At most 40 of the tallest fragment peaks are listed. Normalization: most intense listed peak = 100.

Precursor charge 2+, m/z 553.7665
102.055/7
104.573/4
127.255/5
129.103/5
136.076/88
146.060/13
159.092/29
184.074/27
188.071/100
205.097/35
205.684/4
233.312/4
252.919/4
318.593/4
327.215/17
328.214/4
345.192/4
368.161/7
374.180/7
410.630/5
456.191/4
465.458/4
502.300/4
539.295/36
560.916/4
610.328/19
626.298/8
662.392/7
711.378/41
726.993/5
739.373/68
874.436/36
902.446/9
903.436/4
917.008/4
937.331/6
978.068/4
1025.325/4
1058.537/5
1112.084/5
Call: LGRPDAEYW
ID confidence: firm
Also possible: none found
Chemical formula: C51H71N13O15; Error: -0.7 ppm; Matched intensity: 60%; Bonds covered: 5 of 8; Measured neutral mass: 1105.518 Da; Residues the ladder does not order: L1-R3, P4-D5
Fragment ions: Imm-E (102.055), Imm-Y (136.076), Imm-W (159.092), y1 (205.097), b3 (327.215), y2 (368.161), b5 (539.295), b6 (610.328), a7 (711.378), b7 (739.373), a8 (874.436), b8 (902.446)

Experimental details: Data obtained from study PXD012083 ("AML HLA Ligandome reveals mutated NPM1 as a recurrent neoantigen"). Species of origin: Homo sapiens. Sample details: material: peripheral blood mononuclear cells; clinical group: acute myeloid leukemia; extract: HLA-bound peptides (immunoprecipitation). Digestion: none; peptides measured without protease treatment. The peptide ions were fragmented by HCD.